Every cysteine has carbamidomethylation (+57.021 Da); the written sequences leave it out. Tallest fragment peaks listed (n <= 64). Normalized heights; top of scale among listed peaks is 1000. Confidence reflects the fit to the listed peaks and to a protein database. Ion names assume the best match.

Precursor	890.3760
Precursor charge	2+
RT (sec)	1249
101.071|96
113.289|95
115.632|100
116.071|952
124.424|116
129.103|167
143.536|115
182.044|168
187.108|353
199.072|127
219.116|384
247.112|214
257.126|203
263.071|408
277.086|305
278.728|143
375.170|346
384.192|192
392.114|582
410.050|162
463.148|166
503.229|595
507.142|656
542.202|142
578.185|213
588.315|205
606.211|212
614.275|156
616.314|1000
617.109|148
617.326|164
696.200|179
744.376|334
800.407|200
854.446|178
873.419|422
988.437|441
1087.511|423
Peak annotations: y1 +P = 116.07, y2 +A = 187.11, b2 +M[+15.9949]V = 247.11, b3 +Q = 375.17, b4 +Q = 503.23, b5 +L = 616.31, b6 +Q = 744.38, b7 +E = 873.42, b8 +D = 988.44, b9 +V = 1087.51, a2 = 219.12, a5 = 588.32, internal-QQ = 257.13, internal-DM[+15.9949] = 263.07, internal-M[+15.9949]E = 277.09, internal-DM[+15.9949]E = 392.11, internal-M[+15.9949]EDA = 463.15, internal-DM[+15.9949]ED = 507.14, imm. Q = 101.07
Possible peptides:
1. M[+15.9949]VQQLQEDVDM[+15.9949]EDAP: firm
PTMs: oxidation on M1 and oxidation on M11 | Molecular formula: C71H114N18O31S2 | Theoretical neutral mass: 1778.7339 Da | Share of listed intensity explained: 73% | Backbone bonds with an ion: 10 of 14 | Protein match: Probable ribosome biogenesis protein RLP24 (RSL24D1, Q9UHA3) | Protein positions: 149-163 | Species: Homo sapiens | Measured neutral mass: 1778.737 Da | Residues whose order the peaks leave open: M1-V2, D10-D13

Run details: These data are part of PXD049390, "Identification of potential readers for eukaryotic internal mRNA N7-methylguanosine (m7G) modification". The sample is from Homo sapiens. Experimental condition: strain: HepG2; material: cell lysate; extract: biotinylated RNA probe streptavidin pull-down; fraction: gel band 09. Protein digestion was performed with trypsin. Data were collected on Orbitrap Fusion Lumos.